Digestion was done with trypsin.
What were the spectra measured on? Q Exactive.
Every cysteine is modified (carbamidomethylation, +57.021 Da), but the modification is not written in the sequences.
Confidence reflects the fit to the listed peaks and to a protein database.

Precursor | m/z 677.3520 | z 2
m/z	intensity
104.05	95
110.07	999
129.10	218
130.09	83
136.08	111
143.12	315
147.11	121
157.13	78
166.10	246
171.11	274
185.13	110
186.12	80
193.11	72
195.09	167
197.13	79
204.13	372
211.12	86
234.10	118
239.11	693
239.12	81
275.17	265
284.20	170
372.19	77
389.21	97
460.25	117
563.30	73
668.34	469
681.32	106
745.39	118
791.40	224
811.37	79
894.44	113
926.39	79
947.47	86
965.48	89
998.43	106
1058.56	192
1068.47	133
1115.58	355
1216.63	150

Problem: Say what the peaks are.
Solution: 147.11 [y1 +K], 204.13 [y2 +G], 275.17 [y3 +A], 389.21 [y4 +N], 460.25 [y5 +A], 791.40 [y8 +LSM], 1058.56 [y11 +PGI], 1115.58 [y12 +G], 1216.63 [y13 +T], 239.11 [b2 +HT], 563.30 [b6], 894.44 [b9 +LSM], 965.48 [b10 +A], 129.10 [y1-H2O], 130.09 [y1-NH3], 186.12 [y2-H2O], 372.19 [y4-NH3], 745.39 [b8-H2O], 947.47 [b10-H2O], 211.12 [a2], 668.34 [parent-H2O^2], 143.12 [int(GI-CO)], 171.11 [int(GI)], 284.20 [int(GIL)], 104.05 [imm M], 110.07 [imm H]

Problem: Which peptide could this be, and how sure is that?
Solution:
- HTGPGILSMANAGK | 99%

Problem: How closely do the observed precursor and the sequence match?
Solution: The mass error is +1.8 ppm, as the calculated m/z is 677.3508.

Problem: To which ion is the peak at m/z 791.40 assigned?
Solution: m/z 791.40 is assigned as y8, that is, the last 8 residues (LSMANAGK), charge 1+.

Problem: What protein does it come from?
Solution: Peptidyl-prolyl cis-trans isomerase (A0A671YKH2), residues 96 to 109; number of other genes with the same peptide: 1.

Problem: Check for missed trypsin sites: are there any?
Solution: No missed sites.